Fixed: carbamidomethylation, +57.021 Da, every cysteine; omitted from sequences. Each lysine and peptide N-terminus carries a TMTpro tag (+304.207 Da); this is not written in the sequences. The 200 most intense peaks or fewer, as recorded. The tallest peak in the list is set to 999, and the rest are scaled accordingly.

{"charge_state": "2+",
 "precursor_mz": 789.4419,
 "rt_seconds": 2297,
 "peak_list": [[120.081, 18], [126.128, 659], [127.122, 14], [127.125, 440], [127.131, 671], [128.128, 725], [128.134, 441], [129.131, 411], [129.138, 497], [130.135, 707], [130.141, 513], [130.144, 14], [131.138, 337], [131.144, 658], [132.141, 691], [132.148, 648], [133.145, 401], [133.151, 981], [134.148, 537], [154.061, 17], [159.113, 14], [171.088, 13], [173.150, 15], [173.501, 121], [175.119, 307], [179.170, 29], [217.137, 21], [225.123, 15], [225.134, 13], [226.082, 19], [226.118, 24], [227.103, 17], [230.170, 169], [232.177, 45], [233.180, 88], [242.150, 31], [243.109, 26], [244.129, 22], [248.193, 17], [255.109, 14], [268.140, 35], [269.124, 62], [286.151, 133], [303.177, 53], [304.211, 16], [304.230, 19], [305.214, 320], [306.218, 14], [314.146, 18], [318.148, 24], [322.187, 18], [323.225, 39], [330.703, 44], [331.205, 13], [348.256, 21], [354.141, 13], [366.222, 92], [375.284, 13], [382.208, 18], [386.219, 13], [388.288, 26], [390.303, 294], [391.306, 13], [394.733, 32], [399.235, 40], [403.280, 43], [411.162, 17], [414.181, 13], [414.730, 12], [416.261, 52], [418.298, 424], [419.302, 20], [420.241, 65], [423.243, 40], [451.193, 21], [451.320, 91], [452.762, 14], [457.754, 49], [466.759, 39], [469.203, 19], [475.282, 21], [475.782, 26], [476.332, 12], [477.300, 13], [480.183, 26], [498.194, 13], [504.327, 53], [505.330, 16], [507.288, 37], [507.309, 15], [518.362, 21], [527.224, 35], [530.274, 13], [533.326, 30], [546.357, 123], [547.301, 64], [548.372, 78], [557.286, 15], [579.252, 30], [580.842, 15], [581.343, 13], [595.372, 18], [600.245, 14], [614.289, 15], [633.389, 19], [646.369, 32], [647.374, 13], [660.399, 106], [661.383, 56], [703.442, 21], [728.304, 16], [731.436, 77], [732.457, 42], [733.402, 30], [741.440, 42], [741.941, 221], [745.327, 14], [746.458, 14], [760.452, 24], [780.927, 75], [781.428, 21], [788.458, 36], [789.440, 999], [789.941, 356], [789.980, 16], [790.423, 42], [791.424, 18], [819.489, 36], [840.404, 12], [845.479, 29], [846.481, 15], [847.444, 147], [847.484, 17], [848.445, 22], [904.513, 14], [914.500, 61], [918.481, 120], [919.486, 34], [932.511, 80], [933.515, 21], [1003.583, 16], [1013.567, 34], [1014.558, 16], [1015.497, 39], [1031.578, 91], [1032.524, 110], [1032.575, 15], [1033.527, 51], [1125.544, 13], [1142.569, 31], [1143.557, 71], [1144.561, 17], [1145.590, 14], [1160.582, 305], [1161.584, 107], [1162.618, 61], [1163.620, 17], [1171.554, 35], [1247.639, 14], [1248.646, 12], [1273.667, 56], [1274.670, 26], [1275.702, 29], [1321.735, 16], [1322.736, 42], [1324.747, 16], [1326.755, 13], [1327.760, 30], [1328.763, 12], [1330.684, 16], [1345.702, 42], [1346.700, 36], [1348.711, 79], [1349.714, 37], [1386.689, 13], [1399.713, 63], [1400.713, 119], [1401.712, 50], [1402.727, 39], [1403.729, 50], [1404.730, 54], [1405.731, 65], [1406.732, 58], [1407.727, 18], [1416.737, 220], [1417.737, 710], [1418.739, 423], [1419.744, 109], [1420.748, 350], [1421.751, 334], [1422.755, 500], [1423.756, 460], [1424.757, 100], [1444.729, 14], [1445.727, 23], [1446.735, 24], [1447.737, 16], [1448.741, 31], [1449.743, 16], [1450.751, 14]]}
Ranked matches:
* IQNAGGSVMIQR (0.99)
Modifications: only the fixed ones
Chemical formula: C60[13C]7H117N19[15N]2O20S
Theoretical neutral mass: 1576.8680 Da
Mass error: +0.8 ppm
Share of listed intensity explained: 67%
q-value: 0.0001
Precursor neutral mass: 1576.869 Da
Residues the ladder does not order: none
Ion assignments: 126.128 [tag reporter], 127.122 [tag reporter], 127.125 [tag reporter], 127.131 [tag reporter], 128.128 [tag reporter], 128.134 [tag reporter], 129.131 [tag reporter], 129.138 [tag reporter], 130.135 [tag reporter], 130.141 [tag reporter], 130.144 [tag reporter], 131.138 [tag reporter], 131.144 [tag reporter], 132.141 [tag reporter], 132.148 [tag reporter], 133.145 [tag reporter], 133.151 [tag reporter], 134.148 [tag reporter], 175.119 [y1], 226.118 [GSV-H2O internal], 243.109 [NAG internal], 244.129 [GSV internal], 286.151 [y2-NH3], 303.177 [y2], 305.214 [cleaved tag], 306.218 [cleaved tag iso1], 314.146 [QNA internal], 318.148 [SVM internal], 390.303 [a1], 391.306 [a1 iso1], 399.235 [y3-NH3], 416.261 [y3], 418.298 [b1], 419.302 [b1 iso1], 518.362 [a2], 530.274 [y4-NH3], 546.357 [b2], 547.301 [y4], 646.369 [y5], 647.374 [y5 iso1], 660.399 [b3], 703.442 [a4], 731.436 [b4], 733.402 [y6], 780.927 [precursor-NH3²⁺], 781.428 [precursor-NH3²⁺ iso1], 789.440 [precursor²⁺], 789.941 [precursor²⁺ iso1], 845.479 [b6], 846.481 [b6 iso1], 847.444 [y8], 848.445 [y8 iso1], 904.513 [a7], 914.500 [b7-H2O], 918.481 [y9], 919.486 [y9 iso1], 932.511 [b7], 933.515 [b7 iso1], 1003.583 [a8], 1013.567 [b8-H2O], 1014.558 [b8-NH3], 1015.497 [y10-NH3], 1031.578 [b8], 1032.524 [y10], 1032.575 [b8 iso1], 1033.527 [y10 iso1], 1142.569 [y11-H2O], 1143.557 [y11-NH3], 1144.561 [y11-NH3 iso1], 1145.590 [b9-NH3], 1160.582 [y11], 1161.584 [y11 iso1], 1162.618 [b9], 1163.620 [b9 iso1], 1275.702 [b10]

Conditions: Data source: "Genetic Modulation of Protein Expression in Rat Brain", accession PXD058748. Taxonomy: Rattus norvegicus. The sample: material: whole brain. The peptides come from proteins digested with trypsin. Instrument = Orbitrap Fusion; fragmentation = HCD.